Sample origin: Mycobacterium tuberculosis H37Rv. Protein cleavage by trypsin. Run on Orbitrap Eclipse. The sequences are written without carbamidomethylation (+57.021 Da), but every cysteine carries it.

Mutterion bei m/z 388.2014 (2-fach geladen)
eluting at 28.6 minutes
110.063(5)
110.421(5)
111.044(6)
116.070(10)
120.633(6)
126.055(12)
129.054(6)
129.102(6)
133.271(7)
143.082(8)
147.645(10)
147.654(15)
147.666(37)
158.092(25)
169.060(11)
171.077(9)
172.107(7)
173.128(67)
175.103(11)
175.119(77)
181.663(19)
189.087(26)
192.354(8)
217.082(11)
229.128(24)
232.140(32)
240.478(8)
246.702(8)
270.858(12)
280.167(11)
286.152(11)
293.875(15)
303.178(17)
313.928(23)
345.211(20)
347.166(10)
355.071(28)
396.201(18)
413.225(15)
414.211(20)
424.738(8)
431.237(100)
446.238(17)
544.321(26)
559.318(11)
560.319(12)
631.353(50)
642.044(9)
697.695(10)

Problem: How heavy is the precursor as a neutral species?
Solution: The expression (m/z − 1.00728) × 2 evaluates to 774.388 Da.

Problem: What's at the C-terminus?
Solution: Arginine, symbol R.

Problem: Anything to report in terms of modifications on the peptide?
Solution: No, there is none to report.

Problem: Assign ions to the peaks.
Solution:
ion	m/z
y1	175.12
y2	232.14
y3	347.17
y4	446.24
y5	559.32
y5(2+)	280.17
b2	217.08
y1-NH3	158.09
a2	189.09

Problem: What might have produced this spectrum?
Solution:
1. SELVDGR 98%